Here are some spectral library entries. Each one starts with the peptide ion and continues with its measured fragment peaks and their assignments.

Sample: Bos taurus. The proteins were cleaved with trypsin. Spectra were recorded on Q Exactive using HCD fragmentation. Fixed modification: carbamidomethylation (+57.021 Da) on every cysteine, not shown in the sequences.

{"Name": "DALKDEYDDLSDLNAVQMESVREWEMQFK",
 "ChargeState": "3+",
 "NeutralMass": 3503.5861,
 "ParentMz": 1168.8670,
 "peak_list": [[147.113, 9, "y1+"], [187.070, 9, "b2+"], [199.108, 5], [204.087, 9], [227.103, 30], [235.107, 6], [242.187, 6], [244.129, 7], [260.198, 8], [294.180, 12, "y2+"], [300.156, 6, "b3+"], [304.003, 6], [360.154, 6], [362.171, 6], [389.240, 5], [390.166, 29], [473.203, 15], [489.198, 10], [490.287, 12], [491.215, 11], [543.279, 13, "b5+"], [553.283, 9, "y4+"], [561.325, 10], [620.273, 7], [624.265, 5], [638.281, 7], [652.262, 12], [672.322, 12, "b6+"], [691.311, 6], [708.398, 12], [709.309, 13], [710.328, 4], [735.295, 10], [753.307, 12], [790.374, 5], [806.340, 4], [808.385, 13], [823.418, 8], [835.375, 7, "b7+"], [839.879, 5, "b15++"], [864.398, 6, "y13++"], [879.414, 7], [882.356, 9], [900.382, 6], [913.928, 4, "y14++"], [949.452, 5, "y15++"], [950.407, 10, "b8+"], [952.468, 11], [953.414, 9], [968.014, 9], [968.526, 13], [969.500, 11], [971.418, 19], [1006.981, 5], [1028.974, 8], [1037.980, 28], [1052.476, 7], [1063.014, 10, "y17++"], [1063.513, 17, "y17++ M+1"], [1063.996, 7], [1065.441, 7, "b9+"], [1069.194, 9], [1069.492, 19], [1070.183, 14], [1070.476, 20], [1081.506, 12], [1106.865, 7], [1107.182, 8], [1120.536, 5, "y18++"], [1121.517, 7], [1130.541, 6], [1131.502, 8], [1141.528, 5], [1160.054, 5], [1160.530, 7, "b10-H2O+"], [1162.869, 12, "p-H2O+++"], [1178.519, 7, "b10+"], [1179.541, 5], [1196.532, 33], [1220.590, 14, "y20++"], [1221.573, 10], [1267.570, 100], [1278.109, 12, "y21++"], [1335.633, 10, "y22++"], [1366.640, 47], [1380.575, 7, "b12+"], [1417.150, 8, "y23++"], [1417.642, 18, "y23++ M+1"], [1418.117, 14], [1437.679, 44], [1481.670, 7, "y24++"], [1539.186, 21, "y25++"], [1567.752, 23], [1584.743, 31], [1603.235, 5, "y26++"], [1685.793, 31], [1687.773, 7], [1750.835, 6], [1848.876, 7], [1849.840, 13]]}
Conf.: 0.99